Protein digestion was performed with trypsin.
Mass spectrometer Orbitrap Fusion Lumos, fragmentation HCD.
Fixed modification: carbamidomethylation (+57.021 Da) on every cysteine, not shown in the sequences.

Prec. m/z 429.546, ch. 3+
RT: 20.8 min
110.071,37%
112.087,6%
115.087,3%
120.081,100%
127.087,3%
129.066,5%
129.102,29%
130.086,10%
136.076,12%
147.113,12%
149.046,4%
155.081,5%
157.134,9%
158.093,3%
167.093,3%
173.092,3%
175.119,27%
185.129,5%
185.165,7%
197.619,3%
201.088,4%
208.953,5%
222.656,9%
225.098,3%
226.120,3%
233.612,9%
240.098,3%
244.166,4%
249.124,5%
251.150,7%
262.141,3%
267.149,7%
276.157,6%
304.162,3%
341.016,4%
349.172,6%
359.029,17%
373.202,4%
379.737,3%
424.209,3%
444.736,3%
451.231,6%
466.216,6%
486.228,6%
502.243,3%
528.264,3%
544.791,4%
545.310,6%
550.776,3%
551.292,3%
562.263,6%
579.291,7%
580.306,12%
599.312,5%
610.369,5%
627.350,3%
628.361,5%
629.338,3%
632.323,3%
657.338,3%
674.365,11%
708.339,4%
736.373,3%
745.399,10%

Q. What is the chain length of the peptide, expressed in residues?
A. 10 residues long.

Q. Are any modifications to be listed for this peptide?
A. No, nothing to report.

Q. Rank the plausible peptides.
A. GHRDLEQFER - confident

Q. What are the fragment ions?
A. 120.081 is imm. F | 110.071 is imm. H | 175.119 is y1 | 233.612 is b4^2 | 451.231 is y3 | 466.216 is b4 | 112.087 is imm. R-NH3 | 708.339 is b6 | 225.098 is b4-NH3^2 | 167.093 is a2 | 158.093 is y1-NH3 | 304.162 is y2 | 226.120 is y3^2

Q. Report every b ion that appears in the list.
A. b4 and b6.

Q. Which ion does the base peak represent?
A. m/z 120.081, ion imm. F, the immonium ion of phenylalanine.

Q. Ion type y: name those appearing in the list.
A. y1, y2 and y3.